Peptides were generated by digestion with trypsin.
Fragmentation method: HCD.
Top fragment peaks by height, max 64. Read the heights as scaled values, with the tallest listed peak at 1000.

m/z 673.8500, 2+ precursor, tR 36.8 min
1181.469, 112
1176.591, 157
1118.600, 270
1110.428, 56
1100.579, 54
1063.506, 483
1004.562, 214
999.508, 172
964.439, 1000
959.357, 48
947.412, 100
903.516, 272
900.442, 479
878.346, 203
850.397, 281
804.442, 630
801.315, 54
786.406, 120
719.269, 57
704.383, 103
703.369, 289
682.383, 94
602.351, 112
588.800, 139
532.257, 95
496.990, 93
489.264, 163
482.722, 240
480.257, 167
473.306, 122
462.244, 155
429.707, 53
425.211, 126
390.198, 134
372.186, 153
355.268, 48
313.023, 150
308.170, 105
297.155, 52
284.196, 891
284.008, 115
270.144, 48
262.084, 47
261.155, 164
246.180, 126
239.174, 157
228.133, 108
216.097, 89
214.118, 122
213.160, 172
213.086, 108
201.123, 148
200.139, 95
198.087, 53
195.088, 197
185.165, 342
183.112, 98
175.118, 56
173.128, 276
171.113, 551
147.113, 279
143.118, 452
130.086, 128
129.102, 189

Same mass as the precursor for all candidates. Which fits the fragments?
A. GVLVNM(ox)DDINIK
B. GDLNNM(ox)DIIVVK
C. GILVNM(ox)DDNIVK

Candidate C: GILVNM(ox)DDNIVK. The counts of b and y ions that match are 2 for A, 2 for B and 12 for C.

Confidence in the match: very high
Ions assigned: y1 = 147.113; y2 = 246.180; y4 = 473.306; y7 = 850.397; y8 = 964.439; y8++ = 482.722; y9 = 1063.506; y9++ = 532.257; y10 = 1176.591; y10++ = 588.800; b2 = 171.113; b3 = 284.196; y1-H2O = 129.102; y1-NH3 = 130.086; y8-CH4SO = 900.442; y8-NH3 = 947.412; y9-CH4SO = 999.508; a2 = 143.118; int(LV-CO) = 185.165; int(NI-CO) = 200.139; int(LV) = 213.160; int(VN) = 214.118; int(NI) = 228.133; int(NM(ox)) = 262.084